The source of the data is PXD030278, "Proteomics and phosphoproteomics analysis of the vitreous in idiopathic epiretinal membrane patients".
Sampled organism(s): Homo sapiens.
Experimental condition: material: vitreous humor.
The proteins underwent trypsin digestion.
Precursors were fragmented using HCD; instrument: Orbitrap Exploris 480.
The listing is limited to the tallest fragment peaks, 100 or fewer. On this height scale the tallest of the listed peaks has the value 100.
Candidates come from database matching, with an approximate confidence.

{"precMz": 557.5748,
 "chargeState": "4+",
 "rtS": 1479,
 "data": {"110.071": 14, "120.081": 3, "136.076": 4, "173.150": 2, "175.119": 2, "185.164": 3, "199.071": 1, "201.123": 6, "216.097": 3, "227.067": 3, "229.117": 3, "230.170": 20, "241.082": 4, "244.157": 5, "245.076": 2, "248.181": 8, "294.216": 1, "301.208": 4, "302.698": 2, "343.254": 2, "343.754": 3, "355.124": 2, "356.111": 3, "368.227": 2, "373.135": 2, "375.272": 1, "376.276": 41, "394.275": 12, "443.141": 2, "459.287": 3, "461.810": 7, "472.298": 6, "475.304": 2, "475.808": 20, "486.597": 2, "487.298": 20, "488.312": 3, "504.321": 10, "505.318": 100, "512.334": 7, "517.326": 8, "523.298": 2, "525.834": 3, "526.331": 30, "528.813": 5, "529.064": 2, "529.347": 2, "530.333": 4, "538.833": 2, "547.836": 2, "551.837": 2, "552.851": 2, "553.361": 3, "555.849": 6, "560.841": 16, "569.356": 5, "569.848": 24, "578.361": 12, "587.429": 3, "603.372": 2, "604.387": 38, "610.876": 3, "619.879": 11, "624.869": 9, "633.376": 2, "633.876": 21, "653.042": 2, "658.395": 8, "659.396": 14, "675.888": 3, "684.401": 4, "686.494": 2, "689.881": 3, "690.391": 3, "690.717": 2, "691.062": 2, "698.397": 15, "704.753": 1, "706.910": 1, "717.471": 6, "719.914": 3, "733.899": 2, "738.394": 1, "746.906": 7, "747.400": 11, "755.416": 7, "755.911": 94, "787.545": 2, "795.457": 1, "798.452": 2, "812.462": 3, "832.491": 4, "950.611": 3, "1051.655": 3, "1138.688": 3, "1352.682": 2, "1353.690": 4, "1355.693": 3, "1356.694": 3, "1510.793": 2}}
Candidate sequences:
#1 [TMT6plex]-K[TMT6plex]VTYTSQEDLVEK[TMT6plex] - very strong, 99%
Monoisotopic mass: 2226.2716 Da | Precursor error: -0.7 ppm | Bonds covered: 12 of 12 | Protein match: Complement factor I (CFI, P05156) | Position in protein: 19-31 | Protein's organism: Homo sapiens | Peptide ends: one end was not made by the enzyme | Order taken from the database: none
Peak annotations: {"y(2)": 505.318, "b(9)^2": 755.911, "y(1)": 376.276, "y(3)": 604.387, "b(5)^2": 526.331, "b(6)^2": 569.848, "b(7)^2": 633.876, "intact tag": 230.170, "b(4)^2": 475.808, "b(6)-18^2": 560.841, "b(8)^2": 698.397, "b(3)^2": 394.275, "b(9)-17^2": 747.400, "b(7)-18^2": 624.869, "b(5)-18^2": 517.326, "b(9)-18^2": 746.906, "internal VT": 201.123, "y(4)": 717.471, "y(2)-18^2": 244.157, "imm(Y)": 136.076, "y(5)": 832.491, "b(5)": 1051.655, "b(6)": 1138.688, "internal SQ": 216.097, "internal DL": 229.117, "b(4)": 950.611, "b(1)": 587.429, "b(2)^2": 343.754, "internal ED-18": 227.067, "b(8)-17^2": 689.881, "internal ED": 245.076, "internal QED": 373.135, "b(3)": 787.545, "internal QED-18": 355.124, "b(2)": 686.494, "y(3)^2": 302.698, "b(1)^2": 294.216}